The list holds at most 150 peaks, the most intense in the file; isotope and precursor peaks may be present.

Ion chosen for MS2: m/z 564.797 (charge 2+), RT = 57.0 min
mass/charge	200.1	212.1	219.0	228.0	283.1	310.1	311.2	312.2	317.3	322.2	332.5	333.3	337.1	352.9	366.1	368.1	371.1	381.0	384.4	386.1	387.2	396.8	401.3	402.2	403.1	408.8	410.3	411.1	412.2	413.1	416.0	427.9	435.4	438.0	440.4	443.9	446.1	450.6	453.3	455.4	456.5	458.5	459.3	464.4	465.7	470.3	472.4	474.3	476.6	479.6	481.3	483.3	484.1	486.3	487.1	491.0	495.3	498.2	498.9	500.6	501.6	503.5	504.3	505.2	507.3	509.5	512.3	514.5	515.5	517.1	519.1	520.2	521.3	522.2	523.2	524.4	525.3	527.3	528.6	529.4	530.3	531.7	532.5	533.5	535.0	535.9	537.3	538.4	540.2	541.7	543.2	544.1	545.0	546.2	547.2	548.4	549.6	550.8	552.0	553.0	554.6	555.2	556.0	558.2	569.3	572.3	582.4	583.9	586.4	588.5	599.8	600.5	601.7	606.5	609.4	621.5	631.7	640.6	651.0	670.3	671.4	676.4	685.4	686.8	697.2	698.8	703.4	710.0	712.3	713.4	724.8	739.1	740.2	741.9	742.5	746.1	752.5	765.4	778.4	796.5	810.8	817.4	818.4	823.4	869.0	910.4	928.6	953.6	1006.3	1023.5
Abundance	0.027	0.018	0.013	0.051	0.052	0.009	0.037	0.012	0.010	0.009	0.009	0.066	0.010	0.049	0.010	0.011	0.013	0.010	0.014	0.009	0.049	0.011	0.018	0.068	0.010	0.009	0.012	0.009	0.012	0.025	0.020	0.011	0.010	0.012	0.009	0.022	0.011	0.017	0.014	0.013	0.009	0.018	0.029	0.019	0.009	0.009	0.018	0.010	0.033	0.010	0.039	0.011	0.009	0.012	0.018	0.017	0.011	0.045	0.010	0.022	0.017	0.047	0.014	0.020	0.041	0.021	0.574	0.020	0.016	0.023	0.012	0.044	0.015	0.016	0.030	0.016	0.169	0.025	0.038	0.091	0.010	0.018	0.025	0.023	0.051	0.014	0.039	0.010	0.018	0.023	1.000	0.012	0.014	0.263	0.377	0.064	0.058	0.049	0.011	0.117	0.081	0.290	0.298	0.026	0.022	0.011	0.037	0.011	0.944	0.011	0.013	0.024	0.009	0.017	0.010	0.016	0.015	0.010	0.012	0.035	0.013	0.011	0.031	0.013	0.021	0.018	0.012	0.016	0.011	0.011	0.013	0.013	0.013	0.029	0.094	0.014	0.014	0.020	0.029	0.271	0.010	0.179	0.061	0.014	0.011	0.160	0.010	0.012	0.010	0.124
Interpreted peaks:
y3 +NIS 333.3
y5 +PV 529.4
y6 +G 586.4
y7 +V 685.4
y8 +G 742.5
b4 387.2
b6 +GV 543.2
b7 +G 600.5
b9 +PV 796.5
b10 +N 910.4
b11 +I 1023.5
y5-NH3 512.3
y6-NH3 569.3
b6-H2O 525.3
b7-H2O 582.4
b9-H2O 778.4
precursor-H2O 2+ 556.0
y5 13C 530.3
b6 13C 544.1
b7 13C 601.7
Best candidate: LSGEGVGPVNIS [almost certain, 99%]
Modifications: none; Calculated monoisotopic mass: 1127.5823 Da; Intensity explained: 52%; Cleavages seen: 7 of 11; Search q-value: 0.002; Observed mass: 1127.579 Da; Termini: one end was not made by the enzyme

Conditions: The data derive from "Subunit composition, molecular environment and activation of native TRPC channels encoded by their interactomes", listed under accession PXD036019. Species listed for the study: Mus musculus and Rattus norvegicus. Experimental condition: material: brain plasma membrane-enriched fraction; genotype: wild type; extract: solubilised in ComplexioLyte CL-91. The proteins had been digested by trypsin. The fragmentation method was CID. Fragment m/z values are accurate only to about 0.5.